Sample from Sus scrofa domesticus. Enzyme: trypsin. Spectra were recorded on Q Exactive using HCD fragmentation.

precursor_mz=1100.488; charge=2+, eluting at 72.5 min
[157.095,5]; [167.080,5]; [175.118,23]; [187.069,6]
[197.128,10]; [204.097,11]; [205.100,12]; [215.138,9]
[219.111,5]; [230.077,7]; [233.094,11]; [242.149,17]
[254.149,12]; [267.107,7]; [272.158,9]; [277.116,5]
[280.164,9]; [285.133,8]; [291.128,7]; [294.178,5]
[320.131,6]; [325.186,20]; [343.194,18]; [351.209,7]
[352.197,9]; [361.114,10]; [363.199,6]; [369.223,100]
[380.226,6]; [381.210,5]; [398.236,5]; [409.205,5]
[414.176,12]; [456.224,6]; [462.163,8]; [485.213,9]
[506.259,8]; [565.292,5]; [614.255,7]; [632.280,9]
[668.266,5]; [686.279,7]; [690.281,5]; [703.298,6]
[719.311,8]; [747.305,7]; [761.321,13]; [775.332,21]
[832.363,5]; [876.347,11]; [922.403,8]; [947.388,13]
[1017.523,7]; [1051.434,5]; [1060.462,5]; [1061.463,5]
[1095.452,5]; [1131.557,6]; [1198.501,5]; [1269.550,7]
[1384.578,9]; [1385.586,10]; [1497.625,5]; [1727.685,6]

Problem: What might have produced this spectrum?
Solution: {"AGLTMNDIDAFEFHEAFSGQ": "99%"}

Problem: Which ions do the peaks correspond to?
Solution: 775.332 y7, 325.186 b4-H2O, 343.194 b4, 242.149 b3, 254.149 internal GLT-H2O, 414.176 internal EFH, 204.097 y2, 1385.586 y12 isotope, 361.114 internal MND, 485.213 internal FHEA, 272.158 internal GLT, 1384.578 y12, 462.163 internal TMND, 922.403 y8, 291.128 y3, 686.279 b7-NH3, 1269.550 y11, 456.224 b5-H2O, 703.298 b7, 187.069 y2-NH3, 1051.434 y9, 1198.501 y10

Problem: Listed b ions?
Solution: b3, b4 and b7.